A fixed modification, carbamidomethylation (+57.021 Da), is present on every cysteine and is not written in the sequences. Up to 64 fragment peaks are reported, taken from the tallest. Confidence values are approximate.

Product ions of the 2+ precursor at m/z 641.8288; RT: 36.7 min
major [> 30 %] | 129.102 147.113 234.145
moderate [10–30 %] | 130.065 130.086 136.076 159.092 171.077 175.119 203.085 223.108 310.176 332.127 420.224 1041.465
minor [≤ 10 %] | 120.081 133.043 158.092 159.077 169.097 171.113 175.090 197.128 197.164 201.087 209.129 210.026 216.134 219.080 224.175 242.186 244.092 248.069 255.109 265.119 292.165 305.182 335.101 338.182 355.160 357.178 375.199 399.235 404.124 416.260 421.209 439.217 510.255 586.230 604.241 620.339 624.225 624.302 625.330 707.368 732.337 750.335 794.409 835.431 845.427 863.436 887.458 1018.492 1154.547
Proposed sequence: KLSCSSSIWSK
Conf.: 99%
Modifications: only the fixed ones | Elemental formula: C55H91N15O18S | Calculated monoisotopic mass: 1281.6387 Da | Share of listed intensity explained: 53% | Bonds covered: 9 of 10 | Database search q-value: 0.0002 | Measured neutral mass: 1281.643 Da | Residues the ladder does not order: S3-C4
Peak labels:
* 129.10 = y1-H2O
* 130.09 = y1-NH3
* 133.04 = Imm-C(cam)
* 147.11 = y1
* 159.09 = Imm-W
* 216.13 = y2-H2O
* 224.18 = b2-H2O
* 234.15 = y2
* 242.19 = b2
* 335.10 = SCS internal
* 420.22 = y3
* 620.34 = y5
* 707.37 = y6
* 732.34 = b7-H2O
* 750.34 = b7
* 794.41 = y7
* 835.43 = a8
* 845.43 = b8-H2O
* 863.44 = b8
* 1041.47 = y9
* 1154.55 = y10

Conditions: Protease for the digest: trypsin. Instrument = Q Exactive.